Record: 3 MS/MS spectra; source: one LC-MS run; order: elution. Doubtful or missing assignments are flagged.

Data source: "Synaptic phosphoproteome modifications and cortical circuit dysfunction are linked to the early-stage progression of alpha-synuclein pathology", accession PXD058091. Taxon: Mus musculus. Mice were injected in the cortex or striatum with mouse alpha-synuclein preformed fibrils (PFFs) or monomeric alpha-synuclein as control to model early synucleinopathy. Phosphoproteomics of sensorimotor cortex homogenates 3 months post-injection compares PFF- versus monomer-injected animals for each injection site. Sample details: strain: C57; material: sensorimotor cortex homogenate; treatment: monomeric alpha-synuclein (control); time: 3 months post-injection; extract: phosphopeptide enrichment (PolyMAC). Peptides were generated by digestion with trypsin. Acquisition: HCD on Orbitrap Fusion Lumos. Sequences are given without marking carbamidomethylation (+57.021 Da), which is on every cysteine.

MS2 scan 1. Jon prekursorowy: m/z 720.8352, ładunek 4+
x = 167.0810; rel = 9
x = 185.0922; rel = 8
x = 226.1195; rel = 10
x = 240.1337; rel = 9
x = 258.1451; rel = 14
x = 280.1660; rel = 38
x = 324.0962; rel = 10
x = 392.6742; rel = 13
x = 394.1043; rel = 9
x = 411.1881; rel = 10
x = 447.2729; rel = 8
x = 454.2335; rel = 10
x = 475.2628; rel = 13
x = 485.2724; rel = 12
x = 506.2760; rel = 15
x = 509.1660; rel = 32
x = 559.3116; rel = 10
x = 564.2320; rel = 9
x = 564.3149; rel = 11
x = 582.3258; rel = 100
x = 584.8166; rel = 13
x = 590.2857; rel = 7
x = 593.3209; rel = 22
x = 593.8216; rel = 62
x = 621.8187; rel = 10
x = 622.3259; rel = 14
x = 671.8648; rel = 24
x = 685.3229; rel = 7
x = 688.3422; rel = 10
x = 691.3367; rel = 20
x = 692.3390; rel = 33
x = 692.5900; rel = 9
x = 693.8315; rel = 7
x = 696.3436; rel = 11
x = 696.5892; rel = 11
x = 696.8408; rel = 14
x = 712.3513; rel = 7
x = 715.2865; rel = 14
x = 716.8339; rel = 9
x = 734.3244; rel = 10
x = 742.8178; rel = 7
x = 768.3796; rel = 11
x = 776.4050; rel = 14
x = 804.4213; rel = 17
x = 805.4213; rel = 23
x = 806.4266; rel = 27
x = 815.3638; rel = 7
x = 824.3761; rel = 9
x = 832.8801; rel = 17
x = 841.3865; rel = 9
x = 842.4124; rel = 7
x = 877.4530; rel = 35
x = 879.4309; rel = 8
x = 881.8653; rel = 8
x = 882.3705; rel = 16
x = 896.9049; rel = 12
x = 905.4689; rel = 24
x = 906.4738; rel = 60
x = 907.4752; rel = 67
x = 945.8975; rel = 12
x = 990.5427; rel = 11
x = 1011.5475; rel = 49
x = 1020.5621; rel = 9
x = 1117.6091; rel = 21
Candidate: KES(+79.97)LSESRDLDGSYDQLTGHPPGPSK [doubtful, 30%]; KESLS(+79.97)ESRDLDGSYDQLTGHPPGPSK [doubtful, 25%]; KESLSES(+79.97)RDLDGSYDQLTGHPPGPSK [doubtful, 15%]; KESLSESRDLDGS(+79.97)YDQLTGHPPGPSK [doubtful, 15%]
Same sequence; the site is what is uncertain.
Ions assigned under the best match:
x = 167.0810; rel = 9; assignment = unassigned
x = 185.0922; rel = 8; assignment = unassigned
x = 226.1195; rel = 10; assignment = unassigned
x = 240.1337; rel = 9; assignment = b2-H2O
x = 258.1451; rel = 14; assignment = b2
x = 280.1660; rel = 38; assignment = unassigned
x = 324.0962; rel = 10; assignment = unassigned
x = 392.6742; rel = 13; assignment = unassigned
x = 394.1043; rel = 9; assignment = unassigned
x = 411.1881; rel = 10; assignment = unassigned
x = 447.2729; rel = 8; assignment = unassigned
x = 454.2335; rel = 10; assignment = unassigned
x = 475.2628; rel = 13; assignment = unassigned
x = 485.2724; rel = 12; assignment = y5
x = 506.2760; rel = 15; assignment = unassigned
x = 509.1660; rel = 32; assignment = unassigned
x = 559.3116; rel = 10; assignment = unassigned
x = 564.2320; rel = 9; assignment = unassigned
x = 564.3149; rel = 11; assignment = y6-H2O
x = 582.3258; rel = 100; assignment = y6
x = 584.8166; rel = 13; assignment = unassigned
x = 590.2857; rel = 7; assignment = y17^3
x = 593.3209; rel = 22; assignment = unassigned
x = 593.8216; rel = 62; assignment = unassigned
x = 621.8187; rel = 10; assignment = unassigned
x = 622.3259; rel = 14; assignment = unassigned
x = 671.8648; rel = 24; assignment = unassigned
x = 685.3229; rel = 7; assignment = unassigned
x = 688.3422; rel = 10; assignment = unassigned
x = 691.3367; rel = 20; assignment = unassigned
x = 692.3390; rel = 33; assignment = unassigned
x = 692.5900; rel = 9; assignment = unassigned
x = 693.8315; rel = 7; assignment = b13-H3PO4^2
x = 696.3436; rel = 11; assignment = p-H3PO4^4
x = 696.5892; rel = 11; assignment = p-H3PO4^4+i
x = 696.8408; rel = 14; assignment = p-H3PO4^4+2i
x = 712.3513; rel = 7; assignment = unassigned
x = 715.2865; rel = 14; assignment = unassigned
x = 716.8339; rel = 9; assignment = unassigned
x = 734.3244; rel = 10; assignment = unassigned
x = 742.8178; rel = 7; assignment = b13^2
x = 768.3796; rel = 11; assignment = unassigned
x = 776.4050; rel = 14; assignment = y8
x = 804.4213; rel = 17; assignment = unassigned
x = 805.4213; rel = 23; assignment = unassigned
x = 806.4266; rel = 27; assignment = unassigned
x = 815.3638; rel = 7; assignment = unassigned
x = 824.3761; rel = 9; assignment = unassigned
x = 832.8801; rel = 17; assignment = b15-H3PO4^2
x = 841.3865; rel = 9; assignment = unassigned
x = 842.4124; rel = 7; assignment = unassigned
x = 877.4530; rel = 35; assignment = y9
x = 879.4309; rel = 8; assignment = unassigned
x = 881.8653; rel = 8; assignment = b15^2
x = 882.3705; rel = 16; assignment = b15^2+i
x = 896.9049; rel = 12; assignment = b16-H3PO4^2
x = 905.4689; rel = 24; assignment = unassigned
x = 906.4738; rel = 60; assignment = unassigned
x = 907.4752; rel = 67; assignment = unassigned
x = 945.8975; rel = 12; assignment = b16^2
x = 990.5427; rel = 11; assignment = y10
x = 1011.5475; rel = 49; assignment = unassigned
x = 1020.5621; rel = 9; assignment = unassigned
x = 1117.6091; rel = 21; assignment = unassigned

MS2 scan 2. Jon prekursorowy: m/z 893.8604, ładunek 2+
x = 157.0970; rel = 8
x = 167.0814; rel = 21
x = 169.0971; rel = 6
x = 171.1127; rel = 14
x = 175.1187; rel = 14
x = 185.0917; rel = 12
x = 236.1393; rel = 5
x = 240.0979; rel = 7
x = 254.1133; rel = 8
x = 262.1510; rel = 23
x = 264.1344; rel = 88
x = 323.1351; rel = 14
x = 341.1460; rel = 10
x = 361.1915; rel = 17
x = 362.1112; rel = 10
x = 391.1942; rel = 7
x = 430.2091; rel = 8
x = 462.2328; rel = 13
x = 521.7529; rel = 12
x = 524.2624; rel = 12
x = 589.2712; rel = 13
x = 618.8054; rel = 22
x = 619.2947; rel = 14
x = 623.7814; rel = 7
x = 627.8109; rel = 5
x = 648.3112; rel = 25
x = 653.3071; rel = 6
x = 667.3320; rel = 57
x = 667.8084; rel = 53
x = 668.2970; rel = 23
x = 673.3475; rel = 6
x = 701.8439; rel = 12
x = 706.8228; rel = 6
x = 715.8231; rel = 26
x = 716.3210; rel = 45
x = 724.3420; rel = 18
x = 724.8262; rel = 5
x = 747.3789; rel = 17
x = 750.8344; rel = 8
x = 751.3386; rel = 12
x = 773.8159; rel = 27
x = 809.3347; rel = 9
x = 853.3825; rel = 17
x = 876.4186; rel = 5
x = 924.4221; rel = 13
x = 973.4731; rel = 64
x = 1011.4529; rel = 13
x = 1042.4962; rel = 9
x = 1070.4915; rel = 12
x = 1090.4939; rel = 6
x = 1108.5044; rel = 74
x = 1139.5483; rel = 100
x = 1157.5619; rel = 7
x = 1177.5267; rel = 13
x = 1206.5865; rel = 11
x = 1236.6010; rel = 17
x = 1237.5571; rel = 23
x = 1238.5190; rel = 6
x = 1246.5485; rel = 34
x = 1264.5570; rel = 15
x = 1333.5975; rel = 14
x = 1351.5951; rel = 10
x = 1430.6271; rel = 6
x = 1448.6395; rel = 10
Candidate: STS(+79.97)PPPS(+79.97)PEVWAESR [fairly confident, 85%]; S(+79.97)TSPPPS(+79.97)PEVWAESR [doubtful, 10%]
Same sequence; the site is what is uncertain.
Precursor error: +2.8 ppm
Ions assigned under the best match:
x = 157.0970; rel = 8; assignment = unassigned
x = 167.0814; rel = 21; assignment = unassigned
x = 169.0971; rel = 6; assignment = unassigned
x = 171.1127; rel = 14; assignment = unassigned
x = 175.1187; rel = 14; assignment = y1
x = 185.0917; rel = 12; assignment = unassigned
x = 236.1393; rel = 5; assignment = unassigned
x = 240.0979; rel = 7; assignment = unassigned
x = 254.1133; rel = 8; assignment = unassigned
x = 262.1510; rel = 23; assignment = y2
x = 264.1344; rel = 88; assignment = unassigned
x = 323.1351; rel = 14; assignment = unassigned
x = 341.1460; rel = 10; assignment = unassigned
x = 361.1915; rel = 17; assignment = unassigned
x = 362.1112; rel = 10; assignment = int. S(+79.97)PP
x = 391.1942; rel = 7; assignment = y3
x = 430.2091; rel = 8; assignment = unassigned
x = 462.2328; rel = 13; assignment = y4
x = 521.7529; rel = 12; assignment = y9-H3PO4^2
x = 524.2624; rel = 12; assignment = unassigned
x = 589.2712; rel = 13; assignment = unassigned
x = 618.8054; rel = 22; assignment = y11-H3PO4^2
x = 619.2947; rel = 14; assignment = unassigned
x = 623.7814; rel = 7; assignment = unassigned
x = 627.8109; rel = 5; assignment = unassigned
x = 648.3112; rel = 25; assignment = y5
x = 653.3071; rel = 6; assignment = unassigned
x = 667.3320; rel = 57; assignment = y12-H3PO4^2
x = 667.8084; rel = 53; assignment = unassigned
x = 668.2970; rel = 23; assignment = unassigned
x = 673.3475; rel = 6; assignment = unassigned
x = 701.8439; rel = 12; assignment = unassigned
x = 706.8228; rel = 6; assignment = unassigned
x = 715.8231; rel = 26; assignment = unassigned
x = 716.3210; rel = 45; assignment = y12^2
x = 724.3420; rel = 18; assignment = unassigned
x = 724.8262; rel = 5; assignment = unassigned
x = 747.3789; rel = 17; assignment = y6
x = 750.8344; rel = 8; assignment = y13-H3PO4^2
x = 751.3386; rel = 12; assignment = y13-H3PO4^2+i
x = 773.8159; rel = 27; assignment = unassigned
x = 809.3347; rel = 9; assignment = unassigned
x = 853.3825; rel = 17; assignment = unassigned
x = 876.4186; rel = 5; assignment = y7
x = 924.4221; rel = 13; assignment = unassigned
x = 973.4731; rel = 64; assignment = y8
x = 1011.4529; rel = 13; assignment = unassigned
x = 1042.4962; rel = 9; assignment = y9-H3PO4
x = 1070.4915; rel = 12; assignment = unassigned
x = 1090.4939; rel = 6; assignment = unassigned
x = 1108.5044; rel = 74; assignment = unassigned
x = 1139.5483; rel = 100; assignment = y10-H3PO4
x = 1157.5619; rel = 7; assignment = unassigned
x = 1177.5267; rel = 13; assignment = unassigned
x = 1206.5865; rel = 11; assignment = unassigned
x = 1236.6010; rel = 17; assignment = y11-H3PO4
x = 1237.5571; rel = 23; assignment = unassigned
x = 1238.5190; rel = 6; assignment = unassigned
x = 1246.5485; rel = 34; assignment = unassigned
x = 1264.5570; rel = 15; assignment = unassigned
x = 1333.5975; rel = 14; assignment = unassigned
x = 1351.5951; rel = 10; assignment = unassigned
x = 1430.6271; rel = 6; assignment = unassigned
x = 1448.6395; rel = 10; assignment = unassigned

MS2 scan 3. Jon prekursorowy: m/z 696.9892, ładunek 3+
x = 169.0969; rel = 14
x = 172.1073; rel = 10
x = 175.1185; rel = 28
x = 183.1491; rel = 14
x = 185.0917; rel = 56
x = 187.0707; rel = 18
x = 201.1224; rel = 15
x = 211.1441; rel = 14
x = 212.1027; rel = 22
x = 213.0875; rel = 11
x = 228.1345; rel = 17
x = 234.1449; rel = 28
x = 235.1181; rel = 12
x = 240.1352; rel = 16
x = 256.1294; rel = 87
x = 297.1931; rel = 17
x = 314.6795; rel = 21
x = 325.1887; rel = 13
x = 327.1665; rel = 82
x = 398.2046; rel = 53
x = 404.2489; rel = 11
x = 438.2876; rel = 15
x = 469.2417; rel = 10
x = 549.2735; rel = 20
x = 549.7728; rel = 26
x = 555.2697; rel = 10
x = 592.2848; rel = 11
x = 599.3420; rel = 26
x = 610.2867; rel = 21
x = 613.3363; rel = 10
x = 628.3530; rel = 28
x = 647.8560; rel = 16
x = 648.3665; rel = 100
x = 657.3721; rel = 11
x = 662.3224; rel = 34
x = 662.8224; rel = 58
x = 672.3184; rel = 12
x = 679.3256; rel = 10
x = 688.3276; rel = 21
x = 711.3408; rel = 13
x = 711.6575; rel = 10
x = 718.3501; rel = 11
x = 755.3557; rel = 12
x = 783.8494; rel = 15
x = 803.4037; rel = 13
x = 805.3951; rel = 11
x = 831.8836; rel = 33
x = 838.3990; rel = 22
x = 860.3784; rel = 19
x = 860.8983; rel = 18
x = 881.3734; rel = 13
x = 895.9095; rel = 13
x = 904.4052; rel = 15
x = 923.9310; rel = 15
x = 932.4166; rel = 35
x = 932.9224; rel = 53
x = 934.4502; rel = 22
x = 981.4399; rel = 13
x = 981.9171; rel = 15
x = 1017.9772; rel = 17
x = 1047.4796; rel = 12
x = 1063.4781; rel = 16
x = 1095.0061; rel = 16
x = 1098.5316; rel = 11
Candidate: SHNASIIDMGEESENQLSK [fairly confident, 90%]
Precursor error: +1.3 ppm
Ions assigned:
x = 169.0969; rel = 14; assignment = unassigned
x = 172.1073; rel = 10; assignment = unassigned
x = 175.1185; rel = 28; assignment = unassigned
x = 183.1491; rel = 14; assignment = unassigned
x = 185.0917; rel = 56; assignment = unassigned
x = 187.0707; rel = 18; assignment = unassigned
x = 201.1224; rel = 15; assignment = unassigned
x = 211.1441; rel = 14; assignment = unassigned
x = 212.1027; rel = 22; assignment = unassigned
x = 213.0875; rel = 11; assignment = unassigned
x = 228.1345; rel = 17; assignment = unassigned
x = 234.1449; rel = 28; assignment = y2
x = 235.1181; rel = 12; assignment = unassigned
x = 240.1352; rel = 16; assignment = unassigned
x = 256.1294; rel = 87; assignment = unassigned
x = 297.1931; rel = 17; assignment = unassigned
x = 314.6795; rel = 21; assignment = unassigned
x = 325.1887; rel = 13; assignment = unassigned
x = 327.1665; rel = 82; assignment = unassigned
x = 398.2046; rel = 53; assignment = unassigned
x = 404.2489; rel = 11; assignment = unassigned
x = 438.2876; rel = 15; assignment = unassigned
x = 469.2417; rel = 10; assignment = unassigned
x = 549.2735; rel = 20; assignment = unassigned
x = 549.7728; rel = 26; assignment = unassigned
x = 555.2697; rel = 10; assignment = unassigned
x = 592.2848; rel = 11; assignment = unassigned
x = 599.3420; rel = 26; assignment = unassigned
x = 610.2867; rel = 21; assignment = b6
x = 613.3363; rel = 10; assignment = unassigned
x = 628.3530; rel = 28; assignment = unassigned
x = 647.8560; rel = 16; assignment = unassigned
x = 648.3665; rel = 100; assignment = unassigned
x = 657.3721; rel = 11; assignment = unassigned
x = 662.3224; rel = 34; assignment = unassigned
x = 662.8224; rel = 58; assignment = unassigned
x = 672.3184; rel = 12; assignment = unassigned
x = 679.3256; rel = 10; assignment = unassigned
x = 688.3276; rel = 21; assignment = unassigned
x = 711.3408; rel = 13; assignment = unassigned
x = 711.6575; rel = 10; assignment = unassigned
x = 718.3501; rel = 11; assignment = unassigned
x = 755.3557; rel = 12; assignment = unassigned
x = 783.8494; rel = 15; assignment = unassigned
x = 803.4037; rel = 13; assignment = unassigned
x = 805.3951; rel = 11; assignment = y7
x = 831.8836; rel = 33; assignment = unassigned
x = 838.3990; rel = 22; assignment = b8
x = 860.3784; rel = 19; assignment = unassigned
x = 860.8983; rel = 18; assignment = unassigned
x = 881.3734; rel = 13; assignment = unassigned
x = 895.9095; rel = 13; assignment = unassigned
x = 904.4052; rel = 15; assignment = unassigned
x = 923.9310; rel = 15; assignment = unassigned
x = 932.4166; rel = 35; assignment = unassigned
x = 932.9224; rel = 53; assignment = y17^2
x = 934.4502; rel = 22; assignment = unassigned
x = 981.4399; rel = 13; assignment = unassigned
x = 981.9171; rel = 15; assignment = unassigned
x = 1017.9772; rel = 17; assignment = unassigned
x = 1047.4796; rel = 12; assignment = unassigned
x = 1063.4781; rel = 16; assignment = y9
x = 1095.0061; rel = 16; assignment = unassigned
x = 1098.5316; rel = 11; assignment = unassigned